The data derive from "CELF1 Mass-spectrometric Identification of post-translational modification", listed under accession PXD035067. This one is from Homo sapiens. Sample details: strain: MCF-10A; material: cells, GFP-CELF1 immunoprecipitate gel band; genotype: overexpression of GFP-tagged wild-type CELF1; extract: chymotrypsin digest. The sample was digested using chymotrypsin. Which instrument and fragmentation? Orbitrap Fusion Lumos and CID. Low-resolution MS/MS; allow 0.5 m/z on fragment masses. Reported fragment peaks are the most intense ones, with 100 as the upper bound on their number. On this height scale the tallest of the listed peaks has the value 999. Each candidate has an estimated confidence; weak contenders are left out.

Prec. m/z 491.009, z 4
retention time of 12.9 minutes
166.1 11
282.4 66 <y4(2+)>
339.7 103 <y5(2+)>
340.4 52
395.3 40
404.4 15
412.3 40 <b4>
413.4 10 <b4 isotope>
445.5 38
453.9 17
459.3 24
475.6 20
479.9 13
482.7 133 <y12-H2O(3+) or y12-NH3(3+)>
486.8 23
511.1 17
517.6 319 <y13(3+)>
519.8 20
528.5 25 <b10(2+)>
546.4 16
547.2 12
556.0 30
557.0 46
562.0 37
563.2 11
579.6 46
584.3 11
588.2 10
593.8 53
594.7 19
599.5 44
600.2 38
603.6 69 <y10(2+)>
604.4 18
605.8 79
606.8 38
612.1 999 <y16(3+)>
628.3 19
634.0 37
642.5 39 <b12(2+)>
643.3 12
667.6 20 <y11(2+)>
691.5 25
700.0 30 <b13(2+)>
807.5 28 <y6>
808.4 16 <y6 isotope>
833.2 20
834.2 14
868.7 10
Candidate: KPADSEKNNAVEDRKLF, strong, 90%
Matched intensity: 67%
Backbone bonds with an ion: 8 of 16
Protein's organism: Homo sapiens
Observed mass: 1960.007 Da
Peptide ends: one end was not made by the enzyme
Order not shown by the fragments: P2-D4, S5-E6, N8-A10, R14-F17